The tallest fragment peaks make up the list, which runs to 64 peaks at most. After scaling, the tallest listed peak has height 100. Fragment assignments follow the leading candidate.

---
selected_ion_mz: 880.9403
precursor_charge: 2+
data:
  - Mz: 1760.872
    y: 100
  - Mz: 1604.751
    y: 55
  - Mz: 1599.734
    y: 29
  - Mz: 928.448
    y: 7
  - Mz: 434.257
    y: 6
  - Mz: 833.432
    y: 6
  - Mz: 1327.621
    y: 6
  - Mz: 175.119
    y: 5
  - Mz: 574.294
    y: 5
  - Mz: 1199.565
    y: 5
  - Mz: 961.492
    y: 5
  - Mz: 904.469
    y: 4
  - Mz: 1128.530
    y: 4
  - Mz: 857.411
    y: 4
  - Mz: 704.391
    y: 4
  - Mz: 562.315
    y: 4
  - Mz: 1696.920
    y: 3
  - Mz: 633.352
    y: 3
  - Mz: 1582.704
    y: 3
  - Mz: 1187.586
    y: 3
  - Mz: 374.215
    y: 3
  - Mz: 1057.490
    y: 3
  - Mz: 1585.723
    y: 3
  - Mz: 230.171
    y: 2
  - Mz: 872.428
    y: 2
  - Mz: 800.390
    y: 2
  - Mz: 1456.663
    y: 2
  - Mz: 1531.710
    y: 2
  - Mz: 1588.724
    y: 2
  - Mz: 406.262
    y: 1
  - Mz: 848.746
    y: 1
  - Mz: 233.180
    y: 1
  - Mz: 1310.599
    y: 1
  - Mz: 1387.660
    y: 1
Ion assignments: 175.12 [y(1)] | 374.22 [y(3)] | 406.26 [a(1)] | 434.26 [b(1)] | 562.32 [b(2)] | 574.29 [y(5)] | 633.35 [b(3)] | 704.39 [b(4)] | 800.39 [y(7)] | 833.43 [b(5)] | 857.41 [y(8)] | 872.43 [parent-NH3^2] | 904.47 [b(6)] | 928.45 [y(9)] | 961.49 [b(7)] | 1057.49 [y(10)] | 1128.53 [y(11)] | 1187.59 [b(9)] | 1199.57 [y(12)] | 1310.60 [y(13)-NH3] | 1327.62 [y(13)] | 1387.66 [b(11)] | 1760.87 [parent]
Sequences that fit:
- (+304.21)-EQAAEAGPEAEQAR (99%)
Error: -0.1 ppm
Matched intensity: 64%
Source protein: Nuclear pore complex protein Nup88 (NUP88, A0A9F2KV63)
Location: 28-41
Taxon: Python bivittatus
Order not fixed by the main ion series: P8-E9, A10-E11, Q12-A13

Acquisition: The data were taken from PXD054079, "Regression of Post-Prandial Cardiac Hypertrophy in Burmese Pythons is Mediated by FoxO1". The sample comes from Python bivittatus. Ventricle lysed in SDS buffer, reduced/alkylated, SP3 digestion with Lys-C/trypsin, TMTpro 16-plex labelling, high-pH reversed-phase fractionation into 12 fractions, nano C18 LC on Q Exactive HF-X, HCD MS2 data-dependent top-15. Experimental condition: material: heart ventricle tissue; mixed: pooled feeding timepoints (TMT multiplex). Digestion protease: trypsin. Instrument: Q Exactive HF-X. Fragment peaks have been charge-reduced to 1+ wherever their charge could be determined.